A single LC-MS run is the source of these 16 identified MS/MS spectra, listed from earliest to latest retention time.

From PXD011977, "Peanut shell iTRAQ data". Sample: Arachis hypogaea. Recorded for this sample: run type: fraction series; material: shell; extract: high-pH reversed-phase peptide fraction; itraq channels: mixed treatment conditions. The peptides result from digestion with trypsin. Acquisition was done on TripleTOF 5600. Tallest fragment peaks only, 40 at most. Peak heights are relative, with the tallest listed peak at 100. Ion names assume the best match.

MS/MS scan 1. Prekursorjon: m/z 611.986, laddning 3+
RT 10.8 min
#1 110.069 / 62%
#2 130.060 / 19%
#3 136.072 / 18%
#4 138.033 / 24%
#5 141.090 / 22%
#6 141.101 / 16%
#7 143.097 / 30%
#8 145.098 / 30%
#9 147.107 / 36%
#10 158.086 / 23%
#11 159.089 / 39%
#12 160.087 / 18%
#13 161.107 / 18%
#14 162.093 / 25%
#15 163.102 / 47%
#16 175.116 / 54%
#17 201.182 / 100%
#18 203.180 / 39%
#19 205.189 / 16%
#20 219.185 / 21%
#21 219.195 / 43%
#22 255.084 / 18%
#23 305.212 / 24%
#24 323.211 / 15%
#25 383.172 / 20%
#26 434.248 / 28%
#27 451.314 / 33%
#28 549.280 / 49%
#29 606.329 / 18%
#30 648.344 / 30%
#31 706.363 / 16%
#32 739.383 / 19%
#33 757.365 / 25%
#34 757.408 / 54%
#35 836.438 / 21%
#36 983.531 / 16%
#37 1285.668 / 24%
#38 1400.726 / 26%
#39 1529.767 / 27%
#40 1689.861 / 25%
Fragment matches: 757.408 y9; 175.116 y1; 549.280 b2; 159.089 imm W; 648.344 b3; 434.248 b1; 1400.726 y14; 305.212 tag ion; 1285.668 y13; 739.383 y9-18
Top candidate: [iTRAQ8plex]-EDVWSRPGGGGGISR
Assignment confidence: probable, 90%
Other possibilities: nothing close
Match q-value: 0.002 | Observed mass: 1832.936 Da

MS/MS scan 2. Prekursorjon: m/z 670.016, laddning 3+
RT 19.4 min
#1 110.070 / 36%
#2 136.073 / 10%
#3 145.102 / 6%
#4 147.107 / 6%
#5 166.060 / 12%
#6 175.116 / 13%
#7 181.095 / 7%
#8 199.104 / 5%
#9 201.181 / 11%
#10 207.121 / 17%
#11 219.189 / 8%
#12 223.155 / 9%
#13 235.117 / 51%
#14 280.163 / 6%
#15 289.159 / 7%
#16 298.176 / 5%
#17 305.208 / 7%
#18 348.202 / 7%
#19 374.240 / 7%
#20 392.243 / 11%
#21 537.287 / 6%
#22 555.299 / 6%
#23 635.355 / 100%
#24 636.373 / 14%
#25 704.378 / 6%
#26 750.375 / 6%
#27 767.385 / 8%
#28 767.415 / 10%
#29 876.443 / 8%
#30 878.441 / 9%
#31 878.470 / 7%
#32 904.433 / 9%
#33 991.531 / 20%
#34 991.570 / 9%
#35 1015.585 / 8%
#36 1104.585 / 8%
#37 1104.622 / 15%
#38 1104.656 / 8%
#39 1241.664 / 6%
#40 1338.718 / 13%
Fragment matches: 635.355 y5; 235.117 internal PH; 110.070 imm H; 991.531 y8; 1104.622 y9; 175.116 y1; 1338.718 y11; 392.243 b1; 136.073 imm Y; 878.441 y7; 904.433 b5; 767.385 b4; 348.202 internal PHL; 280.163 internal PTV-18; 555.299 b2; 750.375 y6; 1241.664 y10; 298.176 internal PTV
Top candidate: [iTRAQ8plex]-SYDPHLIQDPTVYR
Assignment confidence: confident, 99%
Other possibilities: nothing close
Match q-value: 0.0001 | Protein's organism: Arachis hypogaea | Observed mass: 2007.026 Da

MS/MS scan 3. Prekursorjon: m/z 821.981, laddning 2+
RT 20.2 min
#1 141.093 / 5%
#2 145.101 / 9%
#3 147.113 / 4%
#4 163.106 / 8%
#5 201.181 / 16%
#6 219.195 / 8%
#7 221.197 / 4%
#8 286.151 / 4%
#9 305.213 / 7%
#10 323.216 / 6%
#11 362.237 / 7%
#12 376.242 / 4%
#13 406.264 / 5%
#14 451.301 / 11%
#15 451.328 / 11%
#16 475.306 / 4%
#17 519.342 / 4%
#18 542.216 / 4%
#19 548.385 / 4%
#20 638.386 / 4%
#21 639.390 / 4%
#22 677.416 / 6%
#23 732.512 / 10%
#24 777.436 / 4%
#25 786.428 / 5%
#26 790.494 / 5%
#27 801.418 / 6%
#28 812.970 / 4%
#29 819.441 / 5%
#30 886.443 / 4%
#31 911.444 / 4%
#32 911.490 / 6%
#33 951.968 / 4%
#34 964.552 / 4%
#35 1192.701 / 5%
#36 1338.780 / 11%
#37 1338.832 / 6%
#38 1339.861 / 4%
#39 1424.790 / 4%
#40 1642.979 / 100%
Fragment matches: 1642.979 precursor; 305.213 tag ion; 677.416 b4; 406.264 b1; 790.494 b5; 964.552 b7; 519.342 b2
Top candidate: [iTRAQ8plex]-TISAISSEVK[iTRAQ8plex]
Assignment confidence: probable, 90%
Other possibilities: nothing close
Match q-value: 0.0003 | Protein's organism: Arachis hypogaea | Observed mass: 1641.947 Da

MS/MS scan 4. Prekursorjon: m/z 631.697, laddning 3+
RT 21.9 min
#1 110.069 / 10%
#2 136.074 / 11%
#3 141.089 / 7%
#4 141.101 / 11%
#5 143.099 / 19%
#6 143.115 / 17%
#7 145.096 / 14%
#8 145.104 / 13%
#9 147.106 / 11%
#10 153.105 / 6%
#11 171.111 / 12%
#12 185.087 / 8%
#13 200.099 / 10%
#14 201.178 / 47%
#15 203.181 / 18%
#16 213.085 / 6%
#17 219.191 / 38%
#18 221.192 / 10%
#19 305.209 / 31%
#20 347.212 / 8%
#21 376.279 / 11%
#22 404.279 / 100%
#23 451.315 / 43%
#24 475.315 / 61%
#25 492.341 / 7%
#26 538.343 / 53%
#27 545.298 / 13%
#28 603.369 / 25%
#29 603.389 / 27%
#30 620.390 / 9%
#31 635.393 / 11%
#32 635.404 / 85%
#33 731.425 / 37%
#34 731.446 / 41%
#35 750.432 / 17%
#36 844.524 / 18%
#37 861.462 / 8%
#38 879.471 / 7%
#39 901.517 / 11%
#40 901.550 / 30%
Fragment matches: 404.279 b1; 635.404 y3; 475.315 b2; 538.343 y2; 451.315 y1; 731.425 b4; 305.209 tag ion; 901.550 b6; 603.369 b3; 844.524 b5; 750.432 y4; 143.115 internal LG-28; 171.111 internal LG; 376.279 a1; 861.462 y5-18; 879.471 y5; 213.085 internal DP
Top candidate: [iTRAQ8plex]-VAQQLGLEDPSK[iTRAQ8plex]
Assignment confidence: confident, 99%
Other possibilities: nothing close
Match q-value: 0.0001 | Observed mass: 1892.069 Da

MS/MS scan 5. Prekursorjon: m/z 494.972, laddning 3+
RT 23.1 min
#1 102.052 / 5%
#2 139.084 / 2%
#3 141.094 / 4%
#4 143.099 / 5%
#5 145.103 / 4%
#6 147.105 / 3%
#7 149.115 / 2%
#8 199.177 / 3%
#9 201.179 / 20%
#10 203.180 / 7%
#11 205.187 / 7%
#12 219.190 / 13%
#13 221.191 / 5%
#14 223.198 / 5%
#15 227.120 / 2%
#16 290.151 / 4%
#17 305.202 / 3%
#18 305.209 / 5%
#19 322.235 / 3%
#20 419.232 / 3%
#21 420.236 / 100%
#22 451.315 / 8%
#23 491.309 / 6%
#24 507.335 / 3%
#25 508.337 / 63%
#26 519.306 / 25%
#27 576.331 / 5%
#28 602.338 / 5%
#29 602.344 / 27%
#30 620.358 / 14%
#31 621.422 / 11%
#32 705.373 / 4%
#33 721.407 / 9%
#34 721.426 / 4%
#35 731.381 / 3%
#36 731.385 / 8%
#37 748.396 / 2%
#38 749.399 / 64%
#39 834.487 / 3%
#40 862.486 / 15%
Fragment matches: 420.236 b1; 749.399 b4; 508.337 y2; 602.344 b3-18; 519.306 b2; 862.486 b5; 620.358 b3; 621.422 y3; 451.315 y1; 731.385 b4-18; 491.309 a2; 834.487 a5
Top candidate: [iTRAQ8plex]-DVTELIGK[iTRAQ8plex]
Assignment confidence: confident, 99%
Other possibilities: nothing close
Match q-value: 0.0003 | Observed mass: 1481.894 Da

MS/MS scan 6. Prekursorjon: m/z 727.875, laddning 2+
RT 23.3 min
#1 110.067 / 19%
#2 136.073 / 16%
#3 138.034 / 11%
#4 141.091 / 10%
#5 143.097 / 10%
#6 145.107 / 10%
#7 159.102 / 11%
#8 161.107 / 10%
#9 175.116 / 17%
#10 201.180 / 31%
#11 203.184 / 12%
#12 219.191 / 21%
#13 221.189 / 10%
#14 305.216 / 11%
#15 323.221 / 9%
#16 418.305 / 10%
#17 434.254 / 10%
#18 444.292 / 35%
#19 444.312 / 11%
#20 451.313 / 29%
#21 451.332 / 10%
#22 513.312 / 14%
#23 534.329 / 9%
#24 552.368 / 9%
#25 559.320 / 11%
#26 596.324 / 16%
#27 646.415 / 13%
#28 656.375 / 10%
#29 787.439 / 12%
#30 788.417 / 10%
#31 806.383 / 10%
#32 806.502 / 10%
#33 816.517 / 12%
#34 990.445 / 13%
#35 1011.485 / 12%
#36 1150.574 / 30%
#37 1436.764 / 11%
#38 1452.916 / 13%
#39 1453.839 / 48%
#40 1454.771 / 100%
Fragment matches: 1454.771 precursor; 444.292 y4; 175.116 y1; 1011.485 b6; 559.320 y5; 656.375 y6
Top candidate: [iTRAQ8plex]-TFDMPDGVIR
Assignment confidence: probable, 90%
Other possibilities: nothing close
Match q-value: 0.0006 | Observed mass: 1453.735 Da

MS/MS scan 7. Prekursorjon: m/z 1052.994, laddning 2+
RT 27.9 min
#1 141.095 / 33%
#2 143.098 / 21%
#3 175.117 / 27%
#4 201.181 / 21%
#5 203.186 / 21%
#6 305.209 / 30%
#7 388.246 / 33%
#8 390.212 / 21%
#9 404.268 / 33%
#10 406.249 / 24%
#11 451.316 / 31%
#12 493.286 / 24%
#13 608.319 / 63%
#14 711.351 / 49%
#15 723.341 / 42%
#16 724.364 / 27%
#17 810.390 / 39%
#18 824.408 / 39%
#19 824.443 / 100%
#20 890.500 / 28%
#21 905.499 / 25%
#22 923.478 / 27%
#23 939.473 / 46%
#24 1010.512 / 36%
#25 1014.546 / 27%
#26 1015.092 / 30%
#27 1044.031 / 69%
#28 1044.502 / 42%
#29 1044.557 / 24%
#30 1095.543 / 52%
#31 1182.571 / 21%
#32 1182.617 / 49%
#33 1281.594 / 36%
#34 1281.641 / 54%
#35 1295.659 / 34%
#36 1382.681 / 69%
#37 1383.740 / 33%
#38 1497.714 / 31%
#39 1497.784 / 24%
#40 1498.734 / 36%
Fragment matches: 1382.681 y14; 1044.031 precursor-18^2+; 608.319 b3; 1095.543 y11; 711.351 y7; 723.341 b4; 1044.502 precursor-17^2+; 810.390 b5; 1281.594 b10; 1010.512 b7; 1295.659 y13; 1497.714 y15; 923.478 b6; 175.117 y1; 493.286 b2; 390.212 y4; 1182.571 y12
Top candidate: [iTRAQ8plex]-TSDDSLSGVDISSFSAGR
Assignment confidence: confident, 99%
Other possibilities: nothing close
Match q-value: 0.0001 | Observed mass: 2103.973 Da

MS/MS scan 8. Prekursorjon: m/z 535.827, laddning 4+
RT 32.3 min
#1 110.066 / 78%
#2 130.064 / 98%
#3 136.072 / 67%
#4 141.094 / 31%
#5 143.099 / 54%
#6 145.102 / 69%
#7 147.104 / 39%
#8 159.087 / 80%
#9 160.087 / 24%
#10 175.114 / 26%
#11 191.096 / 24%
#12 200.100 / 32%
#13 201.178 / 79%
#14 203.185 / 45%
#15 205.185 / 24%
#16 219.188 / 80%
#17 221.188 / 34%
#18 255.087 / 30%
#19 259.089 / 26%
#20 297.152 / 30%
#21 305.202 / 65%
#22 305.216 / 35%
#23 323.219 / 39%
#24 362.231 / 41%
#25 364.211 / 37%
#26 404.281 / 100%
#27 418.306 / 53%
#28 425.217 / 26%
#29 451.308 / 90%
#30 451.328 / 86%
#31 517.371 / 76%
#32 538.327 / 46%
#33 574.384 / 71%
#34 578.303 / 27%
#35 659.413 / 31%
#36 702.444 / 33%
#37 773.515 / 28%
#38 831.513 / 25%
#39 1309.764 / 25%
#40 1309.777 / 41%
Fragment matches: 404.281 b1; 517.371 b2; 574.384 b3; 362.231 y7^3+; 1309.777 y9; 659.413 y3; 831.513 b5
Top candidate: [iTRAQ8plex]-VIGWAPQAQILAHK[iTRAQ8plex]
Assignment confidence: probable, 90%
Other possibilities: nothing close
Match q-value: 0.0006 | Observed mass: 2139.279 Da

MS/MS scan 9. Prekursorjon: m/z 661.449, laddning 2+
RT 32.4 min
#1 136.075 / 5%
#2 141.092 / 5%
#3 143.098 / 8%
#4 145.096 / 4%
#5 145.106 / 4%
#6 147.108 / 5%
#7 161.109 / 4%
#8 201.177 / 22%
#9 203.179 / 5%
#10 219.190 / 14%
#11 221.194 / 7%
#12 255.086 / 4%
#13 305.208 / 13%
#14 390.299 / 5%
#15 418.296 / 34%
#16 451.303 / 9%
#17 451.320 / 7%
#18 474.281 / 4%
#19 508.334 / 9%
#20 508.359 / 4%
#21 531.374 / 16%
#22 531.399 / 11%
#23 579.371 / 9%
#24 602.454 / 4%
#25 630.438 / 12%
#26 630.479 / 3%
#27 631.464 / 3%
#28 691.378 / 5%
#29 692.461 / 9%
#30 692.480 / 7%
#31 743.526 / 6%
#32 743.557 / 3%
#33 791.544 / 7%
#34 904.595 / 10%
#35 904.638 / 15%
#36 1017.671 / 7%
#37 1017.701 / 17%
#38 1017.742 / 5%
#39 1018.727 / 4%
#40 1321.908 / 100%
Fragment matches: 418.296 b1; 531.374 b2; 305.208 tag ion; 630.438 b3; 904.595 y6; 508.334 y2; 692.461 y4; 579.371 y3; 791.544 y5; 451.320 y1; 743.526 b4; 390.299 a1; 602.454 a3
Top candidate: [iTRAQ8plex]-ILVLAGK[iTRAQ8plex]
Assignment confidence: confident, 99%
Other possibilities: nothing close
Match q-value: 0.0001 | Protein's organism: Arachis hypogaea | Observed mass: 1320.883 Da

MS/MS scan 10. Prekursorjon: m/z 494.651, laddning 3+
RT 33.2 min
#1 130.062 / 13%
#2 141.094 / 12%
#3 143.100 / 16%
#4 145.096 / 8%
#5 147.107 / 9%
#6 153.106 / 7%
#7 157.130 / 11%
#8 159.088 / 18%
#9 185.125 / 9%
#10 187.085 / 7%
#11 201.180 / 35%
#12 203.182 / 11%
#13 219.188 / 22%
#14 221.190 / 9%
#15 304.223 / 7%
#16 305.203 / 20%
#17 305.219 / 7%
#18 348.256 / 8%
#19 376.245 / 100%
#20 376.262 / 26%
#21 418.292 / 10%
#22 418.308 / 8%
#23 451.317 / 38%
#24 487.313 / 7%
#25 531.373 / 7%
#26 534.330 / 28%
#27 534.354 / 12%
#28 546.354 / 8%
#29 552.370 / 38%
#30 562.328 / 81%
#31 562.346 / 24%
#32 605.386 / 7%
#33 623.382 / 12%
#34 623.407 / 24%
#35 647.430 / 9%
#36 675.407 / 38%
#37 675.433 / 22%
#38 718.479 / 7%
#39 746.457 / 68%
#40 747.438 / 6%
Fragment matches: 376.245 b1; 562.328 b2; 746.457 b4; 451.317 y1; 552.370 y2; 675.407 b3; 534.330 a2; 623.407 y3; 534.354 y2-18; 647.430 a3; 348.256 a1; 605.386 y3-18; 718.479 y4-18
Top candidate: [iTRAQ8plex]-AWLALATK[iTRAQ8plex]
Assignment confidence: confident, 99%
Other possibilities: nothing close
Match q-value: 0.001 | Protein's organism: Arachis hypogaea | Observed mass: 1480.931 Da

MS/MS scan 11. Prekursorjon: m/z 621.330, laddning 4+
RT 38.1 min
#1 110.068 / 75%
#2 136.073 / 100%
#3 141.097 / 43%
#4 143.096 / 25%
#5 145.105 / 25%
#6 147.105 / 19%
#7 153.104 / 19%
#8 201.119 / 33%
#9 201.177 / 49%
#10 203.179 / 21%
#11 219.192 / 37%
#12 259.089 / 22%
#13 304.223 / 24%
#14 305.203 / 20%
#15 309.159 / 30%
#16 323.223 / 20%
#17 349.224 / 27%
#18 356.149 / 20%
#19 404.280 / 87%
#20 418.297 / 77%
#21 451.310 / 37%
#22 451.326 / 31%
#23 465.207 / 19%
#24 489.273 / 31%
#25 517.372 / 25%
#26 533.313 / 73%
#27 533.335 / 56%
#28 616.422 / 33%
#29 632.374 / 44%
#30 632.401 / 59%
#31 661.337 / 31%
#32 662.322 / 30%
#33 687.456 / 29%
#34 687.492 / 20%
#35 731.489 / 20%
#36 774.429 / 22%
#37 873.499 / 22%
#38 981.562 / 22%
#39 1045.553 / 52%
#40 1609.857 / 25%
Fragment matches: 404.280 b1; 632.401 b3; 533.335 b2; 1045.553 y10; 661.337 y6; 1609.857 b12; 873.499 y8; 774.429 y7; 356.149 internal PEE
Top candidate: [iTRAQ8plex]-VEVVTPEEHLGDVIGDLNSR
Assignment confidence: probable, 90%
Other possibilities: nothing close
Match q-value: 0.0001 | Observed mass: 2481.291 Da

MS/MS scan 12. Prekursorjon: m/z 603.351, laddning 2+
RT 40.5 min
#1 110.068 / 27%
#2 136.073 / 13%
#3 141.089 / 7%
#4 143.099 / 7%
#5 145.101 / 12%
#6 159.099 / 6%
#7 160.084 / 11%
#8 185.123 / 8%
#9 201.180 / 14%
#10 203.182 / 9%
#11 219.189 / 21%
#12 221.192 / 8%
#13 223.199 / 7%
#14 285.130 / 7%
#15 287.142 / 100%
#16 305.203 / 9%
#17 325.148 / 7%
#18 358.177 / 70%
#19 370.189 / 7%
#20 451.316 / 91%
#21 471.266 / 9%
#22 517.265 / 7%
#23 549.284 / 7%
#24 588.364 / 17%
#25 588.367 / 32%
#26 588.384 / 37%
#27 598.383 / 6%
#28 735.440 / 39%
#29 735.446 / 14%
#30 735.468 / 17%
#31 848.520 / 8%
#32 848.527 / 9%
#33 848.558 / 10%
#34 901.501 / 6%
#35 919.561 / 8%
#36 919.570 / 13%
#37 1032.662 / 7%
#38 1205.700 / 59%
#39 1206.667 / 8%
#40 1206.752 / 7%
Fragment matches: 287.142 b2; 451.316 y1; 358.177 b3; 1205.700 precursor; 588.384 y2; 110.068 imm H; 735.446 y3; 919.570 y5; 471.266 b4; 848.527 y4; 1032.662 y6
Top candidate: [Acetyl]-MLAIFHK[iTRAQ8plex]
Assignment confidence: confident, 99%
Other possibilities: nothing close
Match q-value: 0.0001 | Observed mass: 1204.687 Da

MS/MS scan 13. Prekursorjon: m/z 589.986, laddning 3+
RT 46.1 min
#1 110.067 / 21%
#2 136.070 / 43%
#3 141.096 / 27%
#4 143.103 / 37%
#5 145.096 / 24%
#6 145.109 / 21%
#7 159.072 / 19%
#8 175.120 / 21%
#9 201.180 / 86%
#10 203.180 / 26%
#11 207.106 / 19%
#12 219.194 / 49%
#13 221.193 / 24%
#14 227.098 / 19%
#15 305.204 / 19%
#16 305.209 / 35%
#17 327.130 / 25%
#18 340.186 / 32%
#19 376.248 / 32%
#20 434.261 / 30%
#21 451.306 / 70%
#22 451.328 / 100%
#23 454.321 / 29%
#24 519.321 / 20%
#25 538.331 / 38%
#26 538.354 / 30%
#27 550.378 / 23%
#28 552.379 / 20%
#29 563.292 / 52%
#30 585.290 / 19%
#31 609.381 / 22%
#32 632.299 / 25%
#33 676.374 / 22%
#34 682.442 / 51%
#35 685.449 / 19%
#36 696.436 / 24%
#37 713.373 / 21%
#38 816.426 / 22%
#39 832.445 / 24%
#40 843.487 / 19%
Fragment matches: 563.292 b2; 434.261 b1; 632.299 y5; 676.374 b3; 816.426 y7; 175.120 y1
Top candidate: [iTRAQ8plex]-EELLYALQEAER
Assignment confidence: probable, 90%
Other possibilities: nothing close
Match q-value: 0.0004 | Observed mass: 1766.936 Da

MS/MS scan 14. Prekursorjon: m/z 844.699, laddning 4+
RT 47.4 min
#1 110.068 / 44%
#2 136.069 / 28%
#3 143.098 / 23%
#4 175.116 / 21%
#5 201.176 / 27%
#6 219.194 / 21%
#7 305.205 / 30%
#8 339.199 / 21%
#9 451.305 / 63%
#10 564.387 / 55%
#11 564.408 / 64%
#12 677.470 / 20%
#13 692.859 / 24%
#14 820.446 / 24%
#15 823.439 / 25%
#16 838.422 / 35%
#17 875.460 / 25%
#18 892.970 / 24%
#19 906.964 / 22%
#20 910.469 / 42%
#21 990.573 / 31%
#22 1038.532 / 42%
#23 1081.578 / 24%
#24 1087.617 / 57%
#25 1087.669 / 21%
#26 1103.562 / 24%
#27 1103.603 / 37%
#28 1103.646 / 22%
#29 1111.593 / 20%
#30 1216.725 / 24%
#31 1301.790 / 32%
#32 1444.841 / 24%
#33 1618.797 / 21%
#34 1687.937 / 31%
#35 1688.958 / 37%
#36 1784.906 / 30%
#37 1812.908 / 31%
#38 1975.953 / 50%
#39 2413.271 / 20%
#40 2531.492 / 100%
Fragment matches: 564.408 y2; 1975.953 b15; 910.469 b5-17; 838.422 b13^2+; 1301.790 y9; 1812.908 b14; 1784.906 a14; 692.859 b10^2+; 906.964 b14^2+; 1618.797 b12; 2413.271 b19
Top candidate: [iTRAQ8plex]-GRDFFIAGESYAGHYVPQLSQAILK[iTRAQ8plex]
Assignment confidence: probable, 90%
Other possibilities: nothing close
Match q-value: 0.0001 | Observed mass: 3374.767 Da

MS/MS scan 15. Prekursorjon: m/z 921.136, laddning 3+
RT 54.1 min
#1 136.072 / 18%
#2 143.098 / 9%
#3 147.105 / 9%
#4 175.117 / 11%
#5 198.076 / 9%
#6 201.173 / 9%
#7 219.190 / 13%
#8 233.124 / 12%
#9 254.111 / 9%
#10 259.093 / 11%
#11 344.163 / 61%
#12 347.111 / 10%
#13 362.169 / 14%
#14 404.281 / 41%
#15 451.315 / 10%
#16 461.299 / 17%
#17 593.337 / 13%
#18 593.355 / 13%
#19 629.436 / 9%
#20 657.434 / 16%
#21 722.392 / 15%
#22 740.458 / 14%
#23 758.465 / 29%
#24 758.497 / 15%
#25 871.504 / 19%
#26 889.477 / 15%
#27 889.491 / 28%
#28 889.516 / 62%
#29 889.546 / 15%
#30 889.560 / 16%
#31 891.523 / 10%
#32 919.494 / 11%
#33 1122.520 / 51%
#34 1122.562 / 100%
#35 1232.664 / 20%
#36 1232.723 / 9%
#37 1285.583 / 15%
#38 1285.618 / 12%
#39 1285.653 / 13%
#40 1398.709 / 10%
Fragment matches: 1122.562 y10; 889.516 b6; 404.281 b1; 758.465 b5; 1232.664 b9-18; 871.504 b6-18; 461.299 b2; 657.434 b4; 722.392 y6; 740.458 b5-18; 593.337 y5; 1285.618 y11; 259.093 internal EE; 175.117 y1; 1398.709 y12; 629.436 a4
Top candidate: [iTRAQ8plex]-VGPVTMPYTLLYPSSEEGLTFR
Assignment confidence: confident, 99%
Other possibilities: nothing close
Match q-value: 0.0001 | Protein's organism: Arachis hypogaea | Observed mass: 2760.386 Da

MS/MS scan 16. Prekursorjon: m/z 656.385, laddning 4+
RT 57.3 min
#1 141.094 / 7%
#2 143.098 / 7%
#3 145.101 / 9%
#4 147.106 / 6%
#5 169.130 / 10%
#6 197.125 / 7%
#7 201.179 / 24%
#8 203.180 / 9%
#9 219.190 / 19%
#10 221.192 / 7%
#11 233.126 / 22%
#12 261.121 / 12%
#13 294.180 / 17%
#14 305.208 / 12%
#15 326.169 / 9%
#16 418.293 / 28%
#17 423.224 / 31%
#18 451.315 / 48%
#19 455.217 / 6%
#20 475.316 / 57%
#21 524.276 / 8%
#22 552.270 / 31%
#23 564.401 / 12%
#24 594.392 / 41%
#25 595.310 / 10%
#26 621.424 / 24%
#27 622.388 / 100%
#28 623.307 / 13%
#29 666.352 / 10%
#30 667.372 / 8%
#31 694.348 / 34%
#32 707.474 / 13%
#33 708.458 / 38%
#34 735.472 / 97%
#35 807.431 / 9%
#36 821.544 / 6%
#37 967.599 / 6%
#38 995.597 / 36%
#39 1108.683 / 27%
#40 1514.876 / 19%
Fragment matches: 622.388 b3; 735.472 b4; 475.316 b2; 451.315 y1; 594.392 a3; 708.458 y4; 995.597 b6; 423.224 internal PPVE; 552.270 internal PPVEE; 418.293 b1; 1108.683 b7; 621.424 y3; 1514.876 y12; 294.180 internal PPV; 707.474 a4; 623.307 internal PPVEEA; 564.401 y2; 326.169 internal PVE; 455.217 internal PVEE; 967.599 a6; 821.544 y5
Top candidate: [iTRAQ8plex]-LGFLPYLPPVEEAAISGLK[iTRAQ8plex]
Assignment confidence: confident, 99%
Other possibilities: nothing close
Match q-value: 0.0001 | Observed mass: 2621.511 Da